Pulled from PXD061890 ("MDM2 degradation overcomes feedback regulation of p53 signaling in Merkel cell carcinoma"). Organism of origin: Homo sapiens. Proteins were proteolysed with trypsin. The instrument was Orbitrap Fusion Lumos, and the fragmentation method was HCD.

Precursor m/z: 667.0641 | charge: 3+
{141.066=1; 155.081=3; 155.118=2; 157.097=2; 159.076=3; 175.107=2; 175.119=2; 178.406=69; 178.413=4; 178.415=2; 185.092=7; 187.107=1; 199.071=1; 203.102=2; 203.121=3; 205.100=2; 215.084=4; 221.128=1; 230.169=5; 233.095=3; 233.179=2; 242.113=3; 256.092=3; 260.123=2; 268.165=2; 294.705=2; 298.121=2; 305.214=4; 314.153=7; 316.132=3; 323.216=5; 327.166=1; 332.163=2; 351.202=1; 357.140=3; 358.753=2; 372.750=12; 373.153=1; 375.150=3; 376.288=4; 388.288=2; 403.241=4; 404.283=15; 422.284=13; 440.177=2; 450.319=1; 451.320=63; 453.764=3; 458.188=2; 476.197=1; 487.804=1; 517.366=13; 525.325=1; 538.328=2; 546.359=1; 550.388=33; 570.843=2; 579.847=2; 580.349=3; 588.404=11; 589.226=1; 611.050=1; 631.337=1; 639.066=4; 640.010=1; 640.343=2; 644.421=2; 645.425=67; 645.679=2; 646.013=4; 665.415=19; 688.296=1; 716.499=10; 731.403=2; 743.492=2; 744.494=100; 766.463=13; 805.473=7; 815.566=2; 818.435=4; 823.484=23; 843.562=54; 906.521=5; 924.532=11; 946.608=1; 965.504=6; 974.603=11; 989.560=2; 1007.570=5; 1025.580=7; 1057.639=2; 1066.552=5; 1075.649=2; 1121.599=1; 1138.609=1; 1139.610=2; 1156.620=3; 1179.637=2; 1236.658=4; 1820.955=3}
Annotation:
141.07	internal TG-H2O
157.10	internal GV
159.08	internal TG
175.11	internal TT-CO
185.09	internal TT-H2O
203.10	internal TT
205.10	internal MT-CO
215.08	internal MT-H2O
233.10	internal MT
242.11	internal TTG-H2O
260.12	internal TTG
305.21	whole tag
314.15	internal VMT-H2O
332.16	internal VMT
375.15	internal TGTD
376.29	a1
403.24	y5-H2O++
404.28	b1
451.32	y1
453.76	y6-H2O++
517.37	b2
550.39	y2
588.40	b3
645.43	b4
665.42	y3
716.50	a5
744.49	b5
766.46	y4
805.47	y5-H2O
815.57	a6
823.48	y5
843.56	b6
906.52	y6-H2O
924.53	y6
946.61	a7
974.60	b7
1007.57	y7-H2O
1025.58	y7
1057.64	b8-H2O
1075.65	b8
1138.61	y8-H2O
1139.61	y8-H2O iso1
1156.62	y8
Candidate peptides:
  [+304.2071]-VLAGVVMTTGTDVK[+304.2071]	very high
Modified residues: a TMTpro tag on the N-terminus and a TMTpro tag on K14; Calculated mass: 1998.1680 Da; Error: +1.2 ppm; Bond coverage: 13 of 13; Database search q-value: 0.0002; Taxon: Homo sapiens; Measured neutral mass: 1998.170 Da; Order not fixed by the main ion series: none